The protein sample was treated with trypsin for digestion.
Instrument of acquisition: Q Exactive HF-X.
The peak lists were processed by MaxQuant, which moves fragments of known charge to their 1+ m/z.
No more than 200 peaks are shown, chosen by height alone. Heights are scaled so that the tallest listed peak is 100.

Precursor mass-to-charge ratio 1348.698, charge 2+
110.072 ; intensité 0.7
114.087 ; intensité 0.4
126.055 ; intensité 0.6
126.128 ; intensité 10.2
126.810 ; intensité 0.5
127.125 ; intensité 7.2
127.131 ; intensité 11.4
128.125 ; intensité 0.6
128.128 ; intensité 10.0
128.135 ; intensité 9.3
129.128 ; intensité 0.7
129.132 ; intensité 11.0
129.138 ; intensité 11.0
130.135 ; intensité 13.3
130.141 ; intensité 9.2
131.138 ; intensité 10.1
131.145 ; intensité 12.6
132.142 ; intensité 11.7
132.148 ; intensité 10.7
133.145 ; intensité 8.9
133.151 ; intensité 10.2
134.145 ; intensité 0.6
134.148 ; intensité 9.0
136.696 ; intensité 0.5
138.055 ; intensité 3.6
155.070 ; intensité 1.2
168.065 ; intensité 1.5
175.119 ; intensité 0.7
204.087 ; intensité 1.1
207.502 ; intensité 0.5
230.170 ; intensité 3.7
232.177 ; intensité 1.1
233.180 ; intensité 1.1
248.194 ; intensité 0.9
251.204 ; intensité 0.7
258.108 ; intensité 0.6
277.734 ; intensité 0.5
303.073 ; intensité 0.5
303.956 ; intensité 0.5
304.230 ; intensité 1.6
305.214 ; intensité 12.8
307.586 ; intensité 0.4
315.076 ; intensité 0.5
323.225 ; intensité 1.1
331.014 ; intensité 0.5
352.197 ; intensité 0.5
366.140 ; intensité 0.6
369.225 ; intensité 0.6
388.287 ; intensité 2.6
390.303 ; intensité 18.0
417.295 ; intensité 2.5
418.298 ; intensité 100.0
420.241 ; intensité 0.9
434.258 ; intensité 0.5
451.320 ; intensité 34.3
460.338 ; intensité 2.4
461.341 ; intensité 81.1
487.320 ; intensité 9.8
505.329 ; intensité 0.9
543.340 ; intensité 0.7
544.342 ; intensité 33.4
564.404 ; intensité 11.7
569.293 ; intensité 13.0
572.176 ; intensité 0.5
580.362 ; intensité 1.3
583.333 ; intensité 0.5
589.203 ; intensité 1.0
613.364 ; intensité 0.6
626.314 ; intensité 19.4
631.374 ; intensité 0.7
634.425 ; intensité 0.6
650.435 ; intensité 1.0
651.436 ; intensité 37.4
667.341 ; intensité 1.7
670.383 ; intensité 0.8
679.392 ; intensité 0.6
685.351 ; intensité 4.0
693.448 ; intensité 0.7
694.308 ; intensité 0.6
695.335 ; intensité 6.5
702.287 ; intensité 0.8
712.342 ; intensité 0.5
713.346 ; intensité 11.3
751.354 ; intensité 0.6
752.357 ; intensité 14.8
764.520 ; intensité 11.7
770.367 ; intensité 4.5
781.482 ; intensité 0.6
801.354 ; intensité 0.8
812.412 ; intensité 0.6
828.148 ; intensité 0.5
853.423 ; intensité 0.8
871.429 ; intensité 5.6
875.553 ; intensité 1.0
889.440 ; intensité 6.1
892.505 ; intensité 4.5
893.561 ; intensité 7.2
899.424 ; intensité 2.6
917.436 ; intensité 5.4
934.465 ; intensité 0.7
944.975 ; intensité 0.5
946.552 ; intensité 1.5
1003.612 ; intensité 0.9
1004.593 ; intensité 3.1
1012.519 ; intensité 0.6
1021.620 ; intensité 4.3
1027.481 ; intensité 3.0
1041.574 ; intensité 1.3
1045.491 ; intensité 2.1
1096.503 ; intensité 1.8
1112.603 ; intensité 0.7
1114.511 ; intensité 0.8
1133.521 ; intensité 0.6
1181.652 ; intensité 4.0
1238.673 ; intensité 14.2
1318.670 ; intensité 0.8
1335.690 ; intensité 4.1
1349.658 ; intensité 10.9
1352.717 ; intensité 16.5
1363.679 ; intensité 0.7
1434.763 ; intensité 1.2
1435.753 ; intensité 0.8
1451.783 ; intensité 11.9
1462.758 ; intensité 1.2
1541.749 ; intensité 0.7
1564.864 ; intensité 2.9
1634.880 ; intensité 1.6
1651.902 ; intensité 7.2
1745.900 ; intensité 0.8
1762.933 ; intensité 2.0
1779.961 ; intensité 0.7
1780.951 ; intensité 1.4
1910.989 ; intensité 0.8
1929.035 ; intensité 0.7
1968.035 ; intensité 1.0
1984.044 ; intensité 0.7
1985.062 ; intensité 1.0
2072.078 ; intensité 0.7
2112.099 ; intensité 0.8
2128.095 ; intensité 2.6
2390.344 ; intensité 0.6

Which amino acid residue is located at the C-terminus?
K, that is, lysine.

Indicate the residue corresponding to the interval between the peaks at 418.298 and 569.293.
The distance between the peaks is 150.995, which fits the residue mass of cysteine (C) with trioxidation, 150.994.

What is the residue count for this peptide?
19 residues long.

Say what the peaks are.
451.32 is y1 +K[+304.2071] | 564.40 is y2 +L | 651.44 is y3 +S | 764.52 is y4 +I | 893.56 is y5 +E | 1021.62 is y6 +Q | 1181.65 is y7 +C[+57.0215] | 1238.67 is y8 +G | 1352.72 is y9 +N | 1451.78 is y10 +V | 1564.86 is y11 +I | 1651.90 is y12 +S | 1779.96 is y13 +Q | 1984.04 is y15 +GF | 2128.10 is y17 +GS | 418.30 is b1 +[+304.2071]-L | 569.29 is b2 +C[+47.9847] | 626.31 is b3 +G | 713.35 is b4 +S | 770.37 is b5 +G | 917.44 is b6 +F | 1045.49 is b7 +Q | 875.55 is y5-H2O | 1003.61 is y6-H2O | 1004.59 is y6-NH3 | 1335.69 is y9-NH3 | 1434.76 is y10-NH3 | 1634.88 is y12-NH3 | 1762.93 is y13-NH3 | 695.34 is b4-H2O | 752.36 is b5-H2O | 899.42 is b6-H2O | 1027.48 is b7-H2O | 1114.51 is b8-H2O | 390.30 is a1 | 685.35 is a4 | 889.44 is a6 | 258.11 is internal QE | 305.21 is whole tag | 126.13 is reporter | 127.13 is reporter | 127.13 is reporter | 128.13 is reporter | 128.13 is reporter | 128.14 is reporter | 129.13 is reporter | 129.13 is reporter | 129.14 is reporter | 130.14 is reporter | 130.14 is reporter | 131.14 is reporter | 131.15 is reporter | 132.14 is reporter | 132.15 is reporter | 133.15 is reporter | 133.15 is reporter | 134.15 is reporter | 134.15 is reporter | 1435.75 is y10-NH3 M+1 | 1780.95 is y13 M+1 | 1985.06 is y15 M+1

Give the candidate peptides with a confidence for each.
1. [+304.2071]-LC[+47.9847]GSGFQSIVNGC[+57.0215]QEISLK[+304.2071] | 90%

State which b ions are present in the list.
b1, b2, b3, b4, b5, b6 and b7.